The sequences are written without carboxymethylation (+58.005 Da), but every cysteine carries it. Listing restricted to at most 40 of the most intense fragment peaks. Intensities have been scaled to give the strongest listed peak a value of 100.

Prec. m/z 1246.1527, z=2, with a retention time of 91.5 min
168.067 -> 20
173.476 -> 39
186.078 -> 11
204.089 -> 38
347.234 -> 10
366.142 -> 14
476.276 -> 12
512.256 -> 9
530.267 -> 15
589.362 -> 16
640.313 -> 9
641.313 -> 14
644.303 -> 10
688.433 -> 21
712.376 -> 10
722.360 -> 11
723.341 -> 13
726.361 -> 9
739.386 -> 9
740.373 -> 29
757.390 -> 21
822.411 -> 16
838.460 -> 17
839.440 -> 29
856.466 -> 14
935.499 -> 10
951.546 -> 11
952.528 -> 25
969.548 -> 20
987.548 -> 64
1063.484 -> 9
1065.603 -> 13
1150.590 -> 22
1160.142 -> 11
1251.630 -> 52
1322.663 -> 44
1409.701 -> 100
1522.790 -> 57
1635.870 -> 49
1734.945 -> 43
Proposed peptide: LNSNTQVVLLSATM[Dioxidation]PSDVLEVTK [strong]
Modified residues: dioxidation on M14
Precursor error: +0.9 ppm
Matched intensity: 75%
Bonds covered: 13 of 22
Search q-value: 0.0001
Measured neutral mass: 2490.291 Da
Annotated peaks: {"y3": 347.23, "y4": 476.28, "y5": 589.36, "y6": 688.43, "y9": 987.55, "y10": 1150.59, "y11": 1251.63, "y12": 1322.66, "y13": 1409.70, "y14": 1522.79, "y15": 1635.87, "y16": 1734.95, "b5": 530.27, "b7": 757.39, "b8": 856.47, "b9": 969.55, "b5-H2O": 512.26, "b6-H2O": 640.31, "b7-H2O": 739.39, "b7-NH3": 740.37, "b8-H2O": 838.46, "b8-NH3": 839.44, "b9-H2O": 951.55, "b9-NH3": 952.53, "b10-NH3": 1065.60}

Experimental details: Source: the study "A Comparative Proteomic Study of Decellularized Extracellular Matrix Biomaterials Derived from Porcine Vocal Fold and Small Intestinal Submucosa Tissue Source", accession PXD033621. Derived from Sus scrofa. Sample details: material: small intestinal submucosa; treatment: decellularized (commercial). Peptides were produced with trypsin as the protease. Which instrument? Orbitrap Fusion.